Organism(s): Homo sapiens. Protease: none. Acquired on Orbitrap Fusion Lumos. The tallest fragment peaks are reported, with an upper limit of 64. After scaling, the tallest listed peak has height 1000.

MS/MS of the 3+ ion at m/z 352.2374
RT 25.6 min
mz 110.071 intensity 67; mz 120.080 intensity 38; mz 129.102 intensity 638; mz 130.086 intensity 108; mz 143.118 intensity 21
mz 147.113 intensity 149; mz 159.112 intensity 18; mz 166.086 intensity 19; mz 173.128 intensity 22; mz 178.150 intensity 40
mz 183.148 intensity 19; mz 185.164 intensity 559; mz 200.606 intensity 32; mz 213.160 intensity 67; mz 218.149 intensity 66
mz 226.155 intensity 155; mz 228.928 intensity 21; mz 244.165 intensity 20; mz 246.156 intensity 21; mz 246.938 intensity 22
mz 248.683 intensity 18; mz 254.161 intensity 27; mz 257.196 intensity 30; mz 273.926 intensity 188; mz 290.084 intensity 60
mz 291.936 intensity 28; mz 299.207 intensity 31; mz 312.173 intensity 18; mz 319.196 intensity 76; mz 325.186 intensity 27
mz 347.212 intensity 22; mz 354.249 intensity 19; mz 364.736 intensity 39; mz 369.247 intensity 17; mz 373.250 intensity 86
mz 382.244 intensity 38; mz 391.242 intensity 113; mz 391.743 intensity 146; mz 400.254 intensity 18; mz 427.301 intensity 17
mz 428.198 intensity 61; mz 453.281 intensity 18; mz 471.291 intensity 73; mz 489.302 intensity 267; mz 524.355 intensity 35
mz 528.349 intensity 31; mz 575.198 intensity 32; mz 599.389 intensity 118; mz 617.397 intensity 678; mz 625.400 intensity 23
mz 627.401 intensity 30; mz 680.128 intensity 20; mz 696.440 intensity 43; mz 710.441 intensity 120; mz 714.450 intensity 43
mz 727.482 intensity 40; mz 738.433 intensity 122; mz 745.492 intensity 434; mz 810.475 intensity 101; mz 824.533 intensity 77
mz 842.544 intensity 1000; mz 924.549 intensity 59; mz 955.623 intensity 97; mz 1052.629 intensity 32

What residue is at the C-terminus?
Lysine, written K.

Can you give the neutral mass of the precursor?
Subtract 1.00728 from the m/z and multiply the result by 3: 1053.690 Da.

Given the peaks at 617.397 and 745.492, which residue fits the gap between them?
The peaks are 128.095 apart, matching lysine (K) with residue mass 128.095.

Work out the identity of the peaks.
129.102 y(1)-H2O; 130.086 y(1)-NH3; 147.113 y(1); 185.164 a(2); 213.160 b(2); 218.149 y(2); 226.155 int PK; 257.196 int KK; 299.207 int KGL; 319.196 y(3); 354.249 int PKK; 364.736 y(7)-NH3++; 373.250 y(7)++; 400.254 int KGLT; 427.301 int KKGL; 471.291 y(5)-H2O; 489.302 y(5); 524.355 int PKKGL; 599.389 y(6)-H2O; 617.397 y(6); 625.400 int PKKGLT; 727.482 y(7)-H2O; 745.492 y(7); 824.533 y(8)-H2O; 842.544 y(8); 955.623 y(9)

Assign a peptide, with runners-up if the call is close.
VLPKKGLTAK
ID confidence: 99%
Competing matches: none found